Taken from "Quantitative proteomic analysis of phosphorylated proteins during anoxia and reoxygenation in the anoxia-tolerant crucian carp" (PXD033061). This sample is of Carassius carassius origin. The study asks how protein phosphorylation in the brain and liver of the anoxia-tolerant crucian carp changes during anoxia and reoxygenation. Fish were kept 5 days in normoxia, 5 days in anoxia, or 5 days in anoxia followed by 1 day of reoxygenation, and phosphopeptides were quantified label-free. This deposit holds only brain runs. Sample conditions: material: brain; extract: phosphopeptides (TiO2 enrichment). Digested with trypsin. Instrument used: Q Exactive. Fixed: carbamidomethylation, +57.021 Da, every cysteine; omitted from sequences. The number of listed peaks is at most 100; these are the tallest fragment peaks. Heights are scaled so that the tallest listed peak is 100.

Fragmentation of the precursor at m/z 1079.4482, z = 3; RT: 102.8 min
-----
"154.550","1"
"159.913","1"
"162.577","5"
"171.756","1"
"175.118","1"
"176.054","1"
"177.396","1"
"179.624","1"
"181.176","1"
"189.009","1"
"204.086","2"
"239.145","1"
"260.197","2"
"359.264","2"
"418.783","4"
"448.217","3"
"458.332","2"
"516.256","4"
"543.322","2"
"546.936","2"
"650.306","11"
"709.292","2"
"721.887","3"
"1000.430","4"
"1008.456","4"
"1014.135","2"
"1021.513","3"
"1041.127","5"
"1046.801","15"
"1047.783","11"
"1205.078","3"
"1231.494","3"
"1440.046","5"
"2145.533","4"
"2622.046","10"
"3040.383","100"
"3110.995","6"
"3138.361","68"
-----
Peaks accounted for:
ion	m/z
y2	260.197
y3	359.264
y4	458.332
b4	516.256
y12^2	721.887
prec-H3PO4^3	1046.801
b10	1231.494
Putative IDs:
  KQQMPQMDEDS[Phospho]GGS[Phospho]DREDEMPQVVVLK [0.60]
  other [0.40]